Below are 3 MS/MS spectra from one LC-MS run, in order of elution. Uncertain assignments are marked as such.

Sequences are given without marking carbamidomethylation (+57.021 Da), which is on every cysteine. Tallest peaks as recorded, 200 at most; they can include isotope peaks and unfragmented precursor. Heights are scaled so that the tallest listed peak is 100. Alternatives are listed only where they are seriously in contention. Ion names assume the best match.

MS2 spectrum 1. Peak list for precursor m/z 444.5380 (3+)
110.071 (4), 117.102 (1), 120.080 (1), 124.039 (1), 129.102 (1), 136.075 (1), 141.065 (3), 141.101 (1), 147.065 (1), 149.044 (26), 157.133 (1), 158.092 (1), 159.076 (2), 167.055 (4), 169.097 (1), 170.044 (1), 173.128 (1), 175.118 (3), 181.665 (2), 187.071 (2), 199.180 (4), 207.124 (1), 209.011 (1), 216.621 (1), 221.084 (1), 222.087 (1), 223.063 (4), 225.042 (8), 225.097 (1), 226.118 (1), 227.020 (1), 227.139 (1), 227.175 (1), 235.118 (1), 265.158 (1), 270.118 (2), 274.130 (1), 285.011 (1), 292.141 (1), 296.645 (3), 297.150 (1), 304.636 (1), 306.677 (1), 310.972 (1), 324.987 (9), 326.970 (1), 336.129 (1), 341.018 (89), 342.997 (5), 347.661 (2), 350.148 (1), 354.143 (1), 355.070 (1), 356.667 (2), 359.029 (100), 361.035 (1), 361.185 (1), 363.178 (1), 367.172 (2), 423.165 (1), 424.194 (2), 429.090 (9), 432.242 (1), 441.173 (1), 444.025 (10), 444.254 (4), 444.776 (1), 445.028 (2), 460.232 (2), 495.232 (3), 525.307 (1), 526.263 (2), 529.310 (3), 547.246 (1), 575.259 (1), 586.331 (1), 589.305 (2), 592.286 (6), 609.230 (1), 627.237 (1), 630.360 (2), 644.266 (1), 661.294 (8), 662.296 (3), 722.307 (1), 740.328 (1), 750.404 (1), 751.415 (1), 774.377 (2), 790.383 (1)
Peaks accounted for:
592.286 y6
110.071 imm(H)
495.232 y5
296.645 y6^2
424.194 y4
270.118 y2
367.172 y3
159.076 a2
774.377 y8-18
187.071 b2
609.230 b6-18
627.237 b6
297.150 y6^2 13C
575.259 y6-17
722.307 b7-18
740.328 b7
350.148 y3-17
Best hit: GESEHSIPAGPHN - very likely
Elemental formula: C55H82N18O21
Calculated monoisotopic mass: 1330.5902 Da
Cleavages seen: 7 of 12
Organism: Mycobacterium tuberculosis

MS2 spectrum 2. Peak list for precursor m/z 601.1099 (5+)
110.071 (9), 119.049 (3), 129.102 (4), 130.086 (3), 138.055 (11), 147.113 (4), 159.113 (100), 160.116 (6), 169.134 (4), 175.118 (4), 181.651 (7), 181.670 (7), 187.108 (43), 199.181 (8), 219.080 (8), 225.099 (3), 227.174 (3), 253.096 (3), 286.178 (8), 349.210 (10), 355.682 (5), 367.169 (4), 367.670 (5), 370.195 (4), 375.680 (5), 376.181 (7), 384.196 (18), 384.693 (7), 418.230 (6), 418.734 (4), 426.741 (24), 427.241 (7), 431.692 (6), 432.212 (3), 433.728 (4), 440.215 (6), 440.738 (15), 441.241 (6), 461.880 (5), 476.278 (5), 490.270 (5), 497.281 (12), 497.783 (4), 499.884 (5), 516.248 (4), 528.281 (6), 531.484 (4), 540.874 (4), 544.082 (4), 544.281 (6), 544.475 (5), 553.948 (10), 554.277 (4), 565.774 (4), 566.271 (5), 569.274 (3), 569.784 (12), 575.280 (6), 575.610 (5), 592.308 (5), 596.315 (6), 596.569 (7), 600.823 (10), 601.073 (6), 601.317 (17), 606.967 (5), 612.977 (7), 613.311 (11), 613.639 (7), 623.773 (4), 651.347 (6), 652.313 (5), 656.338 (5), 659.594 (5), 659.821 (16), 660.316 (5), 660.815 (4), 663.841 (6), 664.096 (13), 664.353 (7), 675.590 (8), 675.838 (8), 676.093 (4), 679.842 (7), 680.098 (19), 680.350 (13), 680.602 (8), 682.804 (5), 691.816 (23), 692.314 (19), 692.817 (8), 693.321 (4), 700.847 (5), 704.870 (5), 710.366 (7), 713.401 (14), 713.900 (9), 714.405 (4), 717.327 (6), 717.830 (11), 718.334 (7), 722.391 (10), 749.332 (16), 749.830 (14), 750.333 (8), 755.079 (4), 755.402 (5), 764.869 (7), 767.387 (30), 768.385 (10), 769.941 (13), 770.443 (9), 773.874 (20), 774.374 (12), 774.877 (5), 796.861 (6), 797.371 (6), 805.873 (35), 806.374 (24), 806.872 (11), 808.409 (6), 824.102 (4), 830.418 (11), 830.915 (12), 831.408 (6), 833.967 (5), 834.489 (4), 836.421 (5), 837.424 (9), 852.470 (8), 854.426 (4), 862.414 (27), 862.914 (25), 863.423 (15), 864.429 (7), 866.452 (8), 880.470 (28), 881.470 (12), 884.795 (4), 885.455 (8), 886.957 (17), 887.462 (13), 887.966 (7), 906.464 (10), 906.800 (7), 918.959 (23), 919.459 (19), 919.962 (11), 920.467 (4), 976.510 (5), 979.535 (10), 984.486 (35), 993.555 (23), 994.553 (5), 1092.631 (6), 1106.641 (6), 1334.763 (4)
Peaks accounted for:
159.113 a2
187.108 b2
805.873 y13^2
862.414 y14^2
862.914 y14^2 13C
806.374 y13^2 13C
918.959 y15^2
691.816 y11^2
773.874 y13-64^2
692.314 y11^2 13C
919.459 y15^2 13C
886.957 y15-64^2
749.332 y12^2
659.821 y11-64^2
863.423 y14^2 13C2
749.830 y12^2 13C
887.462 y15-64^2 13C
774.374 y13-64^2 13C
830.915 y14-64^2 13C
717.830 y12-64^2 13C
613.311 y15^3 13C
919.962 y15^2 13C2
806.872 y13^2 13C2
830.418 y14-64^2
349.210 y3
110.071 imm(H)
750.333 y12^2 13C2
286.178 b3
692.817 y11^2 13C2
718.334 y12-64^2 13C2
887.966 y15-64^2 13C2
710.366 PVRDQN internal
612.977 y15^3
575.280 y14^3
717.327 y12-64^2
160.116 a2 13C
796.861 y13-18^2
544.281 y23^5 13C
682.804 y11-18^2
774.877 y13-64^2 13C2
575.610 y14^3 13C
566.271 y9^2 13C
499.884 y12^3
693.321 y11^2 13C3
544.082 y23^5
920.467 y15^2 13C3
565.774 y9^2
147.113 y1
129.102 y1-18
130.086 y1-17
Best hit: SVVPVRDQNGLLILDHDEHM[+15.9949]RPDTTK - very likely
Elemental formula: C127H209N39O43S
Calculated monoisotopic mass: 3000.5087 Da
Cleavages seen: 10 of 25
Organism: Mycobacterium tuberculosis
Apparently also in the isolation window: AM[+15.9949]FDAYLAER [z=2] - b2 219.080, y5 651.347, y6 722.391, y7 837.424, y8 984.486

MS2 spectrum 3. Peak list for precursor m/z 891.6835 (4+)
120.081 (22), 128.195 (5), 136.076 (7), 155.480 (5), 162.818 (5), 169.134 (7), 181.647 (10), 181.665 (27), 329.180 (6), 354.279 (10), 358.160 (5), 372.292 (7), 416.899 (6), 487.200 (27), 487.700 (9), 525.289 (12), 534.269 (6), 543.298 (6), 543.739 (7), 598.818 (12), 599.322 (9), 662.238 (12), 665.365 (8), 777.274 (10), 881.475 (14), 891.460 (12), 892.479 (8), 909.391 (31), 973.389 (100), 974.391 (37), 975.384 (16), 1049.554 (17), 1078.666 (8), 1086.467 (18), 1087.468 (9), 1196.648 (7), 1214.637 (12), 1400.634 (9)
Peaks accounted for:
973.389 y10
974.391 y10 13C
909.391 y10-64
487.200 y10^2
120.081 imm(F)
1086.467 y11
1049.554 b12-18
881.475 b10
662.238 y7
1214.637 b13
777.274 y8
1087.468 y11 13C
1400.634 y15
487.700 y10^2 13C
543.739 y11^2
1196.648 b13-18
136.076 imm(Y)
Best hit: VGTPAEVAGVVSFLASEDASYISGAVIPVDGGMGM[+15.9949]GH - long shot; VGTPAEVAGVVSFLASEDASYISGAVIPVDGGM[+15.9949]GMGH - long shot
Too few site-determining ions to place the modification firmly.

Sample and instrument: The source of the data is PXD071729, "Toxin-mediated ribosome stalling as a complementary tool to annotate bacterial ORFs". Sample origin: Mycobacterium tuberculosis H37Rv. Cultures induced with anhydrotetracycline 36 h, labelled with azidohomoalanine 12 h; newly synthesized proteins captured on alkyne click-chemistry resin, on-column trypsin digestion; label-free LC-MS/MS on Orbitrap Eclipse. The proteins underwent trypsin digestion. The measurements were made on Orbitrap Eclipse.